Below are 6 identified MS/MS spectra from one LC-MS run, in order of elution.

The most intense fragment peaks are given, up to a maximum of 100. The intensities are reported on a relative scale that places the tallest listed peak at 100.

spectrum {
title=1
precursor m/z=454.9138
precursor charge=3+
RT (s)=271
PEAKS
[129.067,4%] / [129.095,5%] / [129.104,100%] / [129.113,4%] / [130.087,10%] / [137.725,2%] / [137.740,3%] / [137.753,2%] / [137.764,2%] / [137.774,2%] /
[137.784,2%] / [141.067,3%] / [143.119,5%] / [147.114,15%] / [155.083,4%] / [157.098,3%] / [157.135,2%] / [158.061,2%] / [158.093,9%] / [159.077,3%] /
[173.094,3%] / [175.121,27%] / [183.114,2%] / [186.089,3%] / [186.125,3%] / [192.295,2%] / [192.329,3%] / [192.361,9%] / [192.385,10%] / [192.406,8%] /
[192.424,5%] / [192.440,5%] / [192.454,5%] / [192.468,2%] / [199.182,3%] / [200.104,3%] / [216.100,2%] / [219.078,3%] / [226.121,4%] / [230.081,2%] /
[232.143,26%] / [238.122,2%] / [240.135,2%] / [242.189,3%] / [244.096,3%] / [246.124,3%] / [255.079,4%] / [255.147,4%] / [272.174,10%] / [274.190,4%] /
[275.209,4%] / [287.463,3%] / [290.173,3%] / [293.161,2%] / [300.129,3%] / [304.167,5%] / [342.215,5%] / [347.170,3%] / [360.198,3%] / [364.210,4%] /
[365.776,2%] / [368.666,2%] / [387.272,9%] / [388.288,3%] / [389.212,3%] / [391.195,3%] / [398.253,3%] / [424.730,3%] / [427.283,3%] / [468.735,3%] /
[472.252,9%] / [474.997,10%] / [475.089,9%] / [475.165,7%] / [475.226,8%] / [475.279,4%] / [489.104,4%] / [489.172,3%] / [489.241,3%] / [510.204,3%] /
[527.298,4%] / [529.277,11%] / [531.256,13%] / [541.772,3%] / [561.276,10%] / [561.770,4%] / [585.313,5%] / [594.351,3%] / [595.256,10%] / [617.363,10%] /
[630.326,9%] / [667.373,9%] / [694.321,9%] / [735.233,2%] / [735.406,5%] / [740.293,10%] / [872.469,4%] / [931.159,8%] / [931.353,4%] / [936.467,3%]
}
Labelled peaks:
129.113  immonium R
158.093  y1-NH3
175.121  y1
232.143  y2
242.189  b2
347.170  y3
468.735  y9++
529.277  y11-CH4SO++
531.256  y5-CH4SO
561.276  y11++
595.256  y5
630.326  y6-CH4SO
694.321  y6
872.469  y9-CH4SO
936.467  y9
Match: IKNAGGKVTM[+15.9949]DGR (very high)

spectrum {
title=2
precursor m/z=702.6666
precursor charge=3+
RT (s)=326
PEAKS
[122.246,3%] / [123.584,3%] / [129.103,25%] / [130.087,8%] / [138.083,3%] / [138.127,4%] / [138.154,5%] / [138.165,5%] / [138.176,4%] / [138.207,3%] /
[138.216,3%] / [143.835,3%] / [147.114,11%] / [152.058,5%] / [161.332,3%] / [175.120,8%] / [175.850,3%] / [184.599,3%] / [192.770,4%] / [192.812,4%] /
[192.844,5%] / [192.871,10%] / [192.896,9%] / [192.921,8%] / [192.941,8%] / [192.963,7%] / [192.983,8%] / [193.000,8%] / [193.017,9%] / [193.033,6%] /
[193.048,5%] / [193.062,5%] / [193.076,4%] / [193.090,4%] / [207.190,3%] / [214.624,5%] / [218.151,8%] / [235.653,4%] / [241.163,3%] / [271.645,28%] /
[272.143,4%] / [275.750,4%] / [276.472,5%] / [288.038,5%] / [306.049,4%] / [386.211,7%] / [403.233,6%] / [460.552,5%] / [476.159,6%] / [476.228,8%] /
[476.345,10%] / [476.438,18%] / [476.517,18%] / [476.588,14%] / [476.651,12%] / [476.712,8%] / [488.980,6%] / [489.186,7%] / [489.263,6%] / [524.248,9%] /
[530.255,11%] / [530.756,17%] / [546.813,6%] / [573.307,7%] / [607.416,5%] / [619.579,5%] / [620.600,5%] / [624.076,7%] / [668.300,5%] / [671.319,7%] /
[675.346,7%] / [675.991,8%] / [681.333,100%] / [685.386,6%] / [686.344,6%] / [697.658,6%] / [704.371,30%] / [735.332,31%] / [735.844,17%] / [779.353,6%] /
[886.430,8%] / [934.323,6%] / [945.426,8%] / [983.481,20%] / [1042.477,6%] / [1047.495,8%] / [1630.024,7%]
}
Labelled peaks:
129.103  y1-H2O
130.087  y1-NH3
147.114  y1
218.151  y2
271.645  b4++
386.211  y4-NH3
403.233  y4
524.248  y10++
530.255  b10++
573.307  y6-CH4SO
681.333  precursor-CH4SO+++
886.430  y9-CH4SO
983.481  y10-CH4SO
1042.477  b10-NH3
1047.495  y10
Match: RRNDGQASSSPPSESM[+15.9949]GQAK (high)

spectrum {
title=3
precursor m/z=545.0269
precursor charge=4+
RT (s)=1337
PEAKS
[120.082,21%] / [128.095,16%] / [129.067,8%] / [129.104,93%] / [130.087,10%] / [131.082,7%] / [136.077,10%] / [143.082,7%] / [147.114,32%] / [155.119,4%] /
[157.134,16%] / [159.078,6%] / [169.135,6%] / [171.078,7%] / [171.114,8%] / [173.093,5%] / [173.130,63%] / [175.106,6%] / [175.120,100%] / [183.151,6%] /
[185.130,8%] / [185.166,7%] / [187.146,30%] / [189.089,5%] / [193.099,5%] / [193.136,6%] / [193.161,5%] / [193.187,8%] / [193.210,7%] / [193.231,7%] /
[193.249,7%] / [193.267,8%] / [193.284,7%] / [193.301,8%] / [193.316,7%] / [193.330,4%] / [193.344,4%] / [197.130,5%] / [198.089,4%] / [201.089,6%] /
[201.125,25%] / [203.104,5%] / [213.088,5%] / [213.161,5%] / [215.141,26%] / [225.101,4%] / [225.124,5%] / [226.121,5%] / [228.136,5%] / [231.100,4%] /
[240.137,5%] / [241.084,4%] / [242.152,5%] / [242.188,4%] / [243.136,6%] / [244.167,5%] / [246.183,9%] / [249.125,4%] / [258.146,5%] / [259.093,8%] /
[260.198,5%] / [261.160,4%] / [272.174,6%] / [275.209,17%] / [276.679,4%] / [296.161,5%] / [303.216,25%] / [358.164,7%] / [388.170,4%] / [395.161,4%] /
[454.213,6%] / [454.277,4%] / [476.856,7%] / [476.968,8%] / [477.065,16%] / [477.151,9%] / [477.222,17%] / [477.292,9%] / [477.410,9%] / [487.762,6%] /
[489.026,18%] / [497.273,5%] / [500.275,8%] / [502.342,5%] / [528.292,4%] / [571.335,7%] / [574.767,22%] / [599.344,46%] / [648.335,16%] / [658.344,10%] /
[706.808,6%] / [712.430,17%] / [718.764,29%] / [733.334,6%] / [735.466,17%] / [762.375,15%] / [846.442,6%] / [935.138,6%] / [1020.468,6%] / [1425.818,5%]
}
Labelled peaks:
129.104  y1-H2O
130.087  y1-NH3
147.114  y1
242.188  b2
275.209  y2
296.161  y5++
500.275  b4
574.767  y11++
599.344  b5
648.335  y6
712.430  b6
733.334  y14++
762.375  y7
1020.468  y9
Match: KLEEVLSTEGAEENGNSDKK (very high)

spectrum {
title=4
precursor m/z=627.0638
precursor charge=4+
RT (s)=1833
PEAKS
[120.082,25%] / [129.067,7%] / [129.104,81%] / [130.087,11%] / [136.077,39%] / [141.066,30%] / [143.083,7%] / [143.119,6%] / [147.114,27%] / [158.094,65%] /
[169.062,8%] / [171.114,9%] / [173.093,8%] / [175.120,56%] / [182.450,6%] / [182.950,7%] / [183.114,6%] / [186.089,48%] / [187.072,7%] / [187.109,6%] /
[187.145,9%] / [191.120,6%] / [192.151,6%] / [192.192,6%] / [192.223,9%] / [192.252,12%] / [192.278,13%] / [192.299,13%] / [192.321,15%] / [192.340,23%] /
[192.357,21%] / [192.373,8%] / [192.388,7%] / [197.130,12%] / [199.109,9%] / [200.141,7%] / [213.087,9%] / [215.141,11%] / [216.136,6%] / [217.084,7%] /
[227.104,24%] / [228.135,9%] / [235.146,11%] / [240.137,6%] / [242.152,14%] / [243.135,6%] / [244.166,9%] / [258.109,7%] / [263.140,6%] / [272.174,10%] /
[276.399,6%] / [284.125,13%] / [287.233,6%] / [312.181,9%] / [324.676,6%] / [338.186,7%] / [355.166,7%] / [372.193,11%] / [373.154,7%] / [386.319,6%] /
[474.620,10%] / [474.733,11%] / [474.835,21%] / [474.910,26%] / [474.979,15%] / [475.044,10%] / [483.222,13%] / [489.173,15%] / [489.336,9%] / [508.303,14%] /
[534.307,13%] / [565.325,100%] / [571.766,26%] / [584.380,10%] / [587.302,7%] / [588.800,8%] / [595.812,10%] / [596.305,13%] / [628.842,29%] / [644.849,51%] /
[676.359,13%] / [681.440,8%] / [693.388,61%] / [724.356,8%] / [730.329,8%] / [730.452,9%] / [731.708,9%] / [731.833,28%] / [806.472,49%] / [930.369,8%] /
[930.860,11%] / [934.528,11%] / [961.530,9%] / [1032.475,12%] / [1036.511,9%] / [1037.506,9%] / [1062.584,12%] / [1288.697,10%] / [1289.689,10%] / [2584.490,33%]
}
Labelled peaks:
158.094  a2
169.062  b2-NH3
175.120  y1
186.089  b2
258.109  int AGE
284.125  int PEG
312.181  y2
355.166  int PEGA
483.222  int PEGAQ
508.303  y4
565.325  y5
596.305  int PEGAQL
644.849  y12++
676.359  y6-NH3
693.388  y6
806.472  y7
934.528  y8
1062.584  y10
1288.697  y12
Match: NAGEIGEM[+15.9949]KDGVPEGAQLQGPVHR (high)

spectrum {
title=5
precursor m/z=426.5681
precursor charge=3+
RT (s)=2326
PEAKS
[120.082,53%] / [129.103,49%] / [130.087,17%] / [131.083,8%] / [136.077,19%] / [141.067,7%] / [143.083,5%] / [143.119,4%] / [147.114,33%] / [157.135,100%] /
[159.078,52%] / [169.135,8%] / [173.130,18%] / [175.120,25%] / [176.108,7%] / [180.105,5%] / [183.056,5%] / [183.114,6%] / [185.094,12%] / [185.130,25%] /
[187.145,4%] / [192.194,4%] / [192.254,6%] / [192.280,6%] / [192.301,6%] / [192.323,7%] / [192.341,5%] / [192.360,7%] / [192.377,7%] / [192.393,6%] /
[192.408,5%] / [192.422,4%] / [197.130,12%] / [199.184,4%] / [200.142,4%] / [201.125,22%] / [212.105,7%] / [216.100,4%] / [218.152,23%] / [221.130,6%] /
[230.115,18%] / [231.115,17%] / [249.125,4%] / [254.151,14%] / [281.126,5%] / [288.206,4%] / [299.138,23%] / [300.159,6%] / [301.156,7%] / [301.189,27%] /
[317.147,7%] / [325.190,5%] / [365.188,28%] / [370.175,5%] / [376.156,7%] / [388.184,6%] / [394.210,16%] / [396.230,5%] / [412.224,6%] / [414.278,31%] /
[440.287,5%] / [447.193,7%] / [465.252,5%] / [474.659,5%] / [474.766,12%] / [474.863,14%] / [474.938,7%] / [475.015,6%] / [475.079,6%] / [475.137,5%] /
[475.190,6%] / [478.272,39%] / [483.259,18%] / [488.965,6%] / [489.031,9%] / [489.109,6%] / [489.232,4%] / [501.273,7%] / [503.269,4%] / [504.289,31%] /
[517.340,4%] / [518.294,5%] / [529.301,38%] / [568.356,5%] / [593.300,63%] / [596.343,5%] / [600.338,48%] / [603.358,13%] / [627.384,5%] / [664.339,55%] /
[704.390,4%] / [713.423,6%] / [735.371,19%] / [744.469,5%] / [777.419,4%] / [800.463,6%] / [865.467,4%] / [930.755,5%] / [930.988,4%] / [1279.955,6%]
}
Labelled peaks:
129.103  y1-H2O
130.087  y1-NH3
147.114  y1
157.135  a2
185.130  b2
200.142  y2-H2O
201.125  y2-NH3
212.105  int TGA-H2O
216.100  int GAS
218.152  y2
230.115  int TGA
300.159  int LAD
301.189  y3-CH4SO
317.147  int TGAS
325.190  b4-H2O
365.188  y3
376.156  int DIM[+15.9949]
396.230  b5-H2O
447.193  int ADIM[+15.9949]
478.272  y4
483.259  b6-H2O
501.273  b6
529.301  y5-CH4SO
593.300  y5
596.343  b7-H2O
600.338  y6-CH4SO
664.339  y6
713.423  y7-CH4SO
777.419  y7
800.463  y8-CH4SO
Match: AITGASLADIM[+15.9949]AK (very high)

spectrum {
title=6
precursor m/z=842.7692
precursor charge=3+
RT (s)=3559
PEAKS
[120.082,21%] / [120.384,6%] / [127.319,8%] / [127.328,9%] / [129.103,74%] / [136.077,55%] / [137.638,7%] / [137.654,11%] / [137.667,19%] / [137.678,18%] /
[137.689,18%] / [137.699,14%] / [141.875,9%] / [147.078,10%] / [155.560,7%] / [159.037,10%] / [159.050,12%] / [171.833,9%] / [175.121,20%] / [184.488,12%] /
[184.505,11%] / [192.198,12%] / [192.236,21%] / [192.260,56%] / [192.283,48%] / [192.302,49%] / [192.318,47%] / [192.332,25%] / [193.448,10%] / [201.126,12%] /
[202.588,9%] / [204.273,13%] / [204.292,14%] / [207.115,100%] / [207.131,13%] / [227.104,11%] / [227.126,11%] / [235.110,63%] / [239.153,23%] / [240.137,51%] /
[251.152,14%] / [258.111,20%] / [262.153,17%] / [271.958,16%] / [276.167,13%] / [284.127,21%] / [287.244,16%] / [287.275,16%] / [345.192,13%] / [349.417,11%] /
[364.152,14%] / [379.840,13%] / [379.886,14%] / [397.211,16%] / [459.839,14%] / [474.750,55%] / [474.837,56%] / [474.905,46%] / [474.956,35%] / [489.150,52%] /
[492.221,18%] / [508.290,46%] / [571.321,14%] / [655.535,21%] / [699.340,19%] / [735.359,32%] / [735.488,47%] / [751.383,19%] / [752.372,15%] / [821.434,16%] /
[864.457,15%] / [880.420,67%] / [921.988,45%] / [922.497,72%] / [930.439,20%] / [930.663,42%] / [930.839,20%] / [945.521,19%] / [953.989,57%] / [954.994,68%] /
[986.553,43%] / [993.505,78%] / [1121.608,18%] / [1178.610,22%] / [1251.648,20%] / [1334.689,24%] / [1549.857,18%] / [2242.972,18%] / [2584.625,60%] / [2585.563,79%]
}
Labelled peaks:
120.082  immonium F
136.077  immonium Y
175.121  y1
207.115  a2
235.110  b2
262.153  y2
284.127  int PAD
364.152  b3
397.211  int PADL
508.290  y4
699.340  y11++
751.383  y6
821.434  precursor-CH4SO+++
880.420  y7
921.988  y16-CH4SO++
922.497  y16-CH4SO++ M+1
953.989  y16++
993.505  y8
1121.608  y9
Match: AYEQKPADLLM[+15.9949]EKLEQDFVSR (very high)

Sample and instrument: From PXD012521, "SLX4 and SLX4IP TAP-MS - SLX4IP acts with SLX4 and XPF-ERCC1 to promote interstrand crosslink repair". Sample from Homo sapiens. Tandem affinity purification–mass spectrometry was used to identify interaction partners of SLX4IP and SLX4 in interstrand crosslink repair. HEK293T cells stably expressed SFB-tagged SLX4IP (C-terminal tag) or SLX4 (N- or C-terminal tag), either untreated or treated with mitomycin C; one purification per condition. Streptavidin then S-protein bead tandem affinity purification from HEK293T lysates; SDS-PAGE, in-gel trypsin digestion; nanoLC (Reprosil C18, 75-min gradient) on Q Exactive Plus, data-dependent MS/MS. Recorded for this sample: strain: HEK293T; material: cells; genotype: stable expression of C-terminal SFB-tagged SLX4IP; treatment: mitomycin C; dose: 100 ng/ml; time: 24 h; extract: tandem affinity purification (streptavidin and S-protein beads). The proteins were cleaved with trypsin. The data were collected using HCD fragmentation.